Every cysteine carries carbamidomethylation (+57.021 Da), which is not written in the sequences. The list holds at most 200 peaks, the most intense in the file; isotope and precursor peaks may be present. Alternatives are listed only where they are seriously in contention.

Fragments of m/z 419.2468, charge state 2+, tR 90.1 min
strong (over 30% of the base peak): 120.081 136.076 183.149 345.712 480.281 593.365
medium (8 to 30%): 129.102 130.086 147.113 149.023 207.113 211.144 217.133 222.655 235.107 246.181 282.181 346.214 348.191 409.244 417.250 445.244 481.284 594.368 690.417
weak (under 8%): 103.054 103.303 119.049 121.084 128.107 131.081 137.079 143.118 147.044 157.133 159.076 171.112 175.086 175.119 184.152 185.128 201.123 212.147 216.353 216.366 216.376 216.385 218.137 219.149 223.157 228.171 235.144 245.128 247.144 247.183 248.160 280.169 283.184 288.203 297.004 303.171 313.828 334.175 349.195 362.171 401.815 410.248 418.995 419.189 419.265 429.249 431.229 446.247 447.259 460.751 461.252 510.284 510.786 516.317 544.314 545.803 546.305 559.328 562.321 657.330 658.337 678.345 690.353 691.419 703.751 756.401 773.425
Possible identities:
  FPIAYVK: secure, 99%
Elemental formula: C43H64N8O9
Monoisotopic mass: 836.4796 Da
Precursor mass error: -0.7 ppm
Intensity explained: 79%
Backbone bonds with an ion: 6 of 6
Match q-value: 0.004
Measured neutral mass: 836.479 Da
Order not fixed by the main ion series: none
Ions assigned:
ion	m/z
F immonium	120.081
F immonium M+1	121.084
y1-H2O	129.102
y1-NH3	130.086
Y immonium	136.076
Y immonium M+1	137.079
y1	147.113
internal-IA-CO	157.133
internal-PI-CO	183.149
internal-PI-CO M+1	184.152
internal-IA	185.128
internal-AY-CO	207.113
internal-PI	211.144
internal-PI M+1	212.147
a2	217.133
a2 M+1	218.137
y2-H2O	228.171
internal-AY	235.107
b2	245.128
y2	246.181
y2 M+1	247.183
internal-PIA	282.181
internal-PIA M+1	283.184
internal-AYV	334.175
y6²⁺	345.712
y6²⁺ M+1	346.214
internal-IAY	348.191
internal-IAY M+1	349.195
y3	409.244
y3 M+1	410.248
b4	429.249
internal-PIAY	445.244
internal-PIAY M+1	446.247
internal-IAYV	447.259
y4	480.281
y4 M+1	481.284
internal-PIAYV	544.314
y5	593.365
y5 M+1	594.368
y6	690.417
y6 M+1	691.419

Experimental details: Conditions of this sample: organism: microbial mat metagenome (Epsilon- and Gammaproteobacteria); material: filamentous microbial biofilm; setting: shallow-water marine gas vent, about 3 m depth; extract: total protein, Laemmli buffer and urea, in-gel trypsin digest; method: label-free nanoLC-MS/MS, C18, Q Exactive HF, data-dependent acquisition. Protein digestion was performed with trypsin.